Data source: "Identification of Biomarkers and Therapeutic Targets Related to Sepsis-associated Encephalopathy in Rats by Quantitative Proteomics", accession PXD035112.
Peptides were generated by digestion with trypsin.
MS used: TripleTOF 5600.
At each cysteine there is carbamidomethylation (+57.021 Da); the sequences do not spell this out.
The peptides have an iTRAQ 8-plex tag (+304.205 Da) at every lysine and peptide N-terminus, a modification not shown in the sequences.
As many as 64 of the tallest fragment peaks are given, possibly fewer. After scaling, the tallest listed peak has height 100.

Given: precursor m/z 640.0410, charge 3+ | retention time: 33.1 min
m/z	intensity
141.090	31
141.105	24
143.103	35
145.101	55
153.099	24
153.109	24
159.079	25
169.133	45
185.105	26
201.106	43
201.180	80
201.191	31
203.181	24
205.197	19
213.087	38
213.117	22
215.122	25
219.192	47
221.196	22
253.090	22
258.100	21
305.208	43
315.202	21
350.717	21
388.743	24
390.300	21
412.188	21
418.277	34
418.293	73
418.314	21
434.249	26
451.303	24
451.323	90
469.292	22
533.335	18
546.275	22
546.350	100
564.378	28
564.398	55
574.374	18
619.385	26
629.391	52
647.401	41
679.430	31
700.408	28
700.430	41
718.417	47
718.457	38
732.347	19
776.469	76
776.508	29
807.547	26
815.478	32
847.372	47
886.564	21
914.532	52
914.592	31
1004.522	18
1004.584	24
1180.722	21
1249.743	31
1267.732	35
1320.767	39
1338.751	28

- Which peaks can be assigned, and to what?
  y1 +K 451.323 | y2 +L 564.398 | y3 +D 679.430 | y4 +P 776.469 | y4^2+ 388.743 | y6 +PM 1004.584 | b1 +L 418.293 | b2 +Q 546.350 | b3 +T 647.401 | b5 +AP 815.478 | b3-H2O 629.391 | b4-H2O 700.430 | a1 390.300

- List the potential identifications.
  * LQTAPVPMPDLK, 99%